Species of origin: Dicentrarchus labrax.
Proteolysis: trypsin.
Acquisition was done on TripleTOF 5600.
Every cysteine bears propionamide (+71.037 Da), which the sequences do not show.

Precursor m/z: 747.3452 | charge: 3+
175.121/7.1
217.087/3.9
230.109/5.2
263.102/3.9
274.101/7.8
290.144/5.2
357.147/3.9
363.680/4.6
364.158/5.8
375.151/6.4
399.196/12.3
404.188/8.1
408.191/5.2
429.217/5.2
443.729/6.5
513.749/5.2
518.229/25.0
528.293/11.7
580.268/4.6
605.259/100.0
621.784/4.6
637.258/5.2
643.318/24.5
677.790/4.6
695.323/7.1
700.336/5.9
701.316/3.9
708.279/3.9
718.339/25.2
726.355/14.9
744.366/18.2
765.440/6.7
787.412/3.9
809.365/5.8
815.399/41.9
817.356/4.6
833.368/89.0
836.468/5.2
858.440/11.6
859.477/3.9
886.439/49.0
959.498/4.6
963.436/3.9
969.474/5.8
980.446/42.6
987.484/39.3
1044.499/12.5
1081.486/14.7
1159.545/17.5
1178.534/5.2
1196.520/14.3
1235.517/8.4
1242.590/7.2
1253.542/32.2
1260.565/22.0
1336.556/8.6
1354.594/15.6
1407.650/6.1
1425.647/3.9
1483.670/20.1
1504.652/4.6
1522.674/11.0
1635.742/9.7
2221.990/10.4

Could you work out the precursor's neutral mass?
From (m/z − 1.00728) × 3 we get 2239.014 Da.

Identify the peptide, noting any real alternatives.
RGTGGVDTAATGDTFDISNNDR (confident)

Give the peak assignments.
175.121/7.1 [y1]
217.087/3.9 [?]
230.109/5.2 [?]
263.102/3.9 [int. FD]
274.101/7.8 [int. TGD]
290.144/5.2 [y2]
357.147/3.9 [?]
363.680/4.6 [b8-H2O++]
364.158/5.8 [?]
375.151/6.4 [int. TGDT]
399.196/12.3 [b9-H2O++]
404.188/8.1 [y3]
408.191/5.2 [y7-H2O++]
429.217/5.2 [b5]
443.729/6.5 [b10++]
513.749/5.2 [b12-H2O++]
518.229/25.0 [y4]
528.293/11.7 [b6]
580.268/4.6 [b13++]
605.259/100.0 [y5]
621.784/4.6 [b14-H2O++]
637.258/5.2 [?]
643.318/24.5 [b7]
677.790/4.6 [y12++]
695.323/7.1 [b15-H2O++]
700.336/5.9 [y6-H2O]
701.316/3.9 [y6-NH3]
708.279/3.9 [?]
718.339/25.2 [y6]
726.355/14.9 [b8-H2O]
744.366/18.2 [b8]
765.440/6.7 [?]
787.412/3.9 [?]
809.365/5.8 [b17-H2O++]
815.399/41.9 [b9]
817.356/4.6 [?]
833.368/89.0 [y7]
836.468/5.2 [?]
858.440/11.6 [a10]
859.477/3.9 [?]
886.439/49.0 [b10]
959.498/4.6 [?]
963.436/3.9 [y19++]
969.474/5.8 [b11-H2O]
980.446/42.6 [y8]
987.484/39.3 [b11]
1044.499/12.5 [b12]
1081.486/14.7 [y9]
1159.545/17.5 [b13]
1178.534/5.2 [?]
1196.520/14.3 [y10]
1235.517/8.4 [y11-H2O]
1242.590/7.2 [b14-H2O]
1253.542/32.2 [y11]
1260.565/22.0 [b14]
1336.556/8.6 [y12-H2O]
1354.594/15.6 [y12]
1407.650/6.1 [b15]
1425.647/3.9 [y13]
1483.670/20.1 [?]
1504.652/4.6 [b16-H2O]
1522.674/11.0 [b16]
1635.742/9.7 [b17]
2221.990/10.4 [?]

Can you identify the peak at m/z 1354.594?
m/z 1354.594 is identified as y12, representing the last 12 residues (TGDTFDISNNDR), charge 1+.

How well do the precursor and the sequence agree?
Compared with the calculated m/z (747.3440), the error amounts to +1.6 ppm.

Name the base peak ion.
m/z 605.259 represents y5, namely the last 5 residues (SNNDR), charge 1+.

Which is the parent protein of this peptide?
Creatine kinase S-type, mitochondrial (ckmt2a, A0A8C4E240), residues 373 to 394.